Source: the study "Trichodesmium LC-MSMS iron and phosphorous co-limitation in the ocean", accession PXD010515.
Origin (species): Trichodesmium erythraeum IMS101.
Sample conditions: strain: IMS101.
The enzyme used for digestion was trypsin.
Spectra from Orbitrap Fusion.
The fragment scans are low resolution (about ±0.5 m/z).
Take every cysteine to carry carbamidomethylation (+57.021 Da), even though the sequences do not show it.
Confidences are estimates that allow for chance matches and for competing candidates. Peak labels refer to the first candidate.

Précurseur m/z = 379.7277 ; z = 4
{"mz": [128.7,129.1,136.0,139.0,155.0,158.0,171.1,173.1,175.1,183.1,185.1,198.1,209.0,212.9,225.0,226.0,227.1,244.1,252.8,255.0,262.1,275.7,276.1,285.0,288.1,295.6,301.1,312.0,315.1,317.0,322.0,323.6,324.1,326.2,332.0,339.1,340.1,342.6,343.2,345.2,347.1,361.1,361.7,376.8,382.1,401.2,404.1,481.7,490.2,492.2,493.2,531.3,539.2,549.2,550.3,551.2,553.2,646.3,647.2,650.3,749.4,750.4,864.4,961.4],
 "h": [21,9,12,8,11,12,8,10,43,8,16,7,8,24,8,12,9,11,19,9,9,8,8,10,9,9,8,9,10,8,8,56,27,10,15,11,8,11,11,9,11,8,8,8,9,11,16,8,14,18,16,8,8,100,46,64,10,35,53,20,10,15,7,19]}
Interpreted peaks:
175.1,y(1)
276.1,y(2)
139.0,y(2)²⁺
404.1,y(3)
551.2,y(4)
650.3,y(5)
749.4,y(6)
864.4,y(7)
961.4,y(8)
481.7,y(8)²⁺
158.0,y(1)-NH3
185.1,a(2)
Likeliest peptide: VIDKVPDVVFKTR
Est. probability: 0.99
Lower-ranked matches: -
Mods: none | Chemical formula: C70H118N18O19 | Monoisotopic mass: 1514.8821 Da | Mass error: -0.2 ppm | Matched intensity: 22% | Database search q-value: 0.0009 | Taxon: Trichodesmium erythraeum | Residues the ladder does not order: V1-V5